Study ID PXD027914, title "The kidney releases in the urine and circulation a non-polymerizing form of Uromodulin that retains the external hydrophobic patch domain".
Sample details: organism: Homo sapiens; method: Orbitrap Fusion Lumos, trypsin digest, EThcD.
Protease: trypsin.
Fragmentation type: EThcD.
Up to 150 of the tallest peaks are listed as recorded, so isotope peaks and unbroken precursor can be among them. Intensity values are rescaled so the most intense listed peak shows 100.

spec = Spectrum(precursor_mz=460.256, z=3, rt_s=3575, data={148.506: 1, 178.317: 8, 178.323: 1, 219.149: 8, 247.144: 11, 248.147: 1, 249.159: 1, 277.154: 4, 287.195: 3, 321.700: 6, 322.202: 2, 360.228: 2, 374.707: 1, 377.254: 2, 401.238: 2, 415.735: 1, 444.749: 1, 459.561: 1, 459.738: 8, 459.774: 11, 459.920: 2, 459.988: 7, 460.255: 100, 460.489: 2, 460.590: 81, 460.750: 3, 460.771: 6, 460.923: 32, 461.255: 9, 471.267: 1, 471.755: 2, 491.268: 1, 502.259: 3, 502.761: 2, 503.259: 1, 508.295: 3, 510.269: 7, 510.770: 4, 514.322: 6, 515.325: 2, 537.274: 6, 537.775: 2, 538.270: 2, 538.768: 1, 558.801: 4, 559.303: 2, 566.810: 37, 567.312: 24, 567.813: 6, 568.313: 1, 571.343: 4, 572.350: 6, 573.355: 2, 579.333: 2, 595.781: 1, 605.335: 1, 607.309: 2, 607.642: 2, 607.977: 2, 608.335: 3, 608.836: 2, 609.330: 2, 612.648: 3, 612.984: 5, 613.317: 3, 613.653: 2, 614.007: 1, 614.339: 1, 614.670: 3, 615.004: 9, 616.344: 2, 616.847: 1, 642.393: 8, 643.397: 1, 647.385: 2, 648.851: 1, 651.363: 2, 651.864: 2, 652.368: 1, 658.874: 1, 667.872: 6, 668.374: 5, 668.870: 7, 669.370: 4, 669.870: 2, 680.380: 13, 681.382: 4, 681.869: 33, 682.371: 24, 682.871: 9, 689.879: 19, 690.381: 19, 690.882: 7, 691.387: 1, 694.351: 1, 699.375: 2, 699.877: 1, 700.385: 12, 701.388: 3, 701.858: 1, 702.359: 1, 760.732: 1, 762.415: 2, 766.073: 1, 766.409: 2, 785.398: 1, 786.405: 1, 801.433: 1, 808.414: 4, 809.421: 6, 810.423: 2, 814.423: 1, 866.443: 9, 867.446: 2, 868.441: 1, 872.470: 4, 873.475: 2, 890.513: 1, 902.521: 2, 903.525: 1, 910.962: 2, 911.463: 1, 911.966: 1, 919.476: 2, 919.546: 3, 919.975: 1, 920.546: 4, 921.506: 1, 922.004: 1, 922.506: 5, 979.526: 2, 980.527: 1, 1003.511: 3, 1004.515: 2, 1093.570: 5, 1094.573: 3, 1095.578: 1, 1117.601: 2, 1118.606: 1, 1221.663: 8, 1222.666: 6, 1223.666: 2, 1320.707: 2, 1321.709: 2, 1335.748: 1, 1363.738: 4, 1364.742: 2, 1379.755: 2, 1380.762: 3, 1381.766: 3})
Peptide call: FVLMATEGLNKR
Probability correct: 99%
Not ruled out: none in contention
Molecular formula: C61H103N17O17S | Theoretical neutral mass: 1377.7439 Da | Intensity explained: 62% | Order not shown by the fragments: none
Marked peaks:
  444.749 y8^2+
  510.269 y9^2+
  566.810 y10^2+
  616.344 y11^2+
  287.195 z2
  401.238 z3
  514.322 z4
  571.343 z5
  700.385 z6
  801.433 z7
  872.470 z8
  1003.511 z9
  502.259 z9^2+
  558.801 z10^2+
  608.335 z11^2+
  247.144 b2
  360.228 b3
  491.268 b4
  377.254 c3
  508.295 c4
  579.333 c5
  809.421 c7
  866.443 c8
  979.526 c9
  1093.570 c10
  1221.663 c11
  699.375 y6-NH3
  572.350 z5+H
  873.475 z8+H
  1004.515 z9+H
  1117.601 z10+H
  808.414 c7-H
  219.149 a2
  460.255 precursor^3+
  689.879 precursor^2+
  248.147 b2 isotope
  460.590 precursor^3+ isotope
  460.923 precursor^3+ 2nd isotope
  461.255 precursor^3+ 3rd isotope
  502.761 z9^2+ isotope
  503.259 z9^2+ 2nd isotope
  510.770 y9^2+ isotope
  515.325 z4 isotope
  559.303 z10^2+ isotope
  567.312 y10^2+ isotope
  567.813 y10^2+ 2nd isotope
  568.313 y10^2+ 3rd isotope
  573.355 z5+H isotope
  608.836 z11^2+ isotope
  616.847 y11^2+ isotope
  690.381 precursor^2+ isotope
  690.882 precursor^2+ 2nd isotope
  691.387 precursor^2+ 3rd isotope
  701.388 z6 isotope
  810.423 c7 isotope
  867.446 c8 isotope
  980.527 c9 isotope
  1094.573 c10 isotope
  1095.578 c10 2nd isotope
  1118.606 z10+H isotope
  1222.666 c11 isotope
  1223.666 c11 2nd isotope